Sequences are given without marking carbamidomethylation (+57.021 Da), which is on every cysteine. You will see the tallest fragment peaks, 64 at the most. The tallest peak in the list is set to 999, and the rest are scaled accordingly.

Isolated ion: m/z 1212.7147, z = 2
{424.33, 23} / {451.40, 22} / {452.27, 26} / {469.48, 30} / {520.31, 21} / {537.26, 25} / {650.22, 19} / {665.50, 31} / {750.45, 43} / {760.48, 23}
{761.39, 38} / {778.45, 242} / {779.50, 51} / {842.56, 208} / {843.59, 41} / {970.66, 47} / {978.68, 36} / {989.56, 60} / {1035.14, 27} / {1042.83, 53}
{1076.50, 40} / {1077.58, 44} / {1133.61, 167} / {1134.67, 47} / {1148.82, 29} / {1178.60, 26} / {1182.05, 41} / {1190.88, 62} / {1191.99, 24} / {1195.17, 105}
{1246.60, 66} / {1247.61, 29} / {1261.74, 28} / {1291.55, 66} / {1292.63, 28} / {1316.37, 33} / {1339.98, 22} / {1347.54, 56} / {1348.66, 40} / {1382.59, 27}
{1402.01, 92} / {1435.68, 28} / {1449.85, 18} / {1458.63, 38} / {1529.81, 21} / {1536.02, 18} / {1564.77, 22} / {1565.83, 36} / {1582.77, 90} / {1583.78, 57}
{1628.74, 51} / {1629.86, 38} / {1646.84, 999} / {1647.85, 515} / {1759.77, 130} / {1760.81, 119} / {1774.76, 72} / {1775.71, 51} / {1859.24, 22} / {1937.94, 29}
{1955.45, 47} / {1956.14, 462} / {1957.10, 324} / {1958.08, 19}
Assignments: 451.40 [b4-18] | 452.27 [b4-17] | 750.45 [a7] | 760.48 [b7-18] | 761.39 [b7-17] | 778.45 [b7] | 779.50 [b7 iso1] | 842.56 [y7] | 843.59 [y7 iso1] | 978.68 [y18^2] | 989.56 [y8] | 1035.14 [y19^2] | 1076.50 [y9] | 1077.58 [b10] | 1133.61 [y10] | 1134.67 [y10 iso1] | 1148.82 [y21^2] | 1178.60 [b11] | 1246.60 [y11] | 1247.61 [y11 iso1] | 1291.55 [b12] | 1292.63 [b12 iso1] | 1347.54 [y12] | 1435.68 [b14] | 1564.77 [b15-18] | 1565.83 [b15-17] | 1582.77 [b15] | 1583.78 [b15 iso1] | 1628.74 [y15-18] | 1646.84 [y15] | 1647.85 [y15 iso1] | 1759.77 [y16] | 1760.81 [y16 iso1] | 1937.94 [y18-18] | 1956.14 [y18] | 1957.10 [y18 iso1]
Likeliest peptide: KLNLPVLPTTTIGSFPQTVELR [confident, 99%]
Mods: none
Calculated mass: 2423.3788 Da
Share of listed intensity explained: 80%
Bond coverage: 11 of 21
Observed mass: 2423.415 Da
Stretches of unproven order: L2-N3, P5-V6, P8-T10, P16-R22

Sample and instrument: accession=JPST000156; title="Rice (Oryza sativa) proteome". The sample was prepared from Oryza sativa. Experimental condition: material: undifferentiated cultured cells; extract: tryptic digest; fraction: IEF fraction 5. The digest was prepared with trypsin. Acquisition was done on LTQ Orbitrap. Fragments were measured at unit resolution, so match them within 0.5 m/z.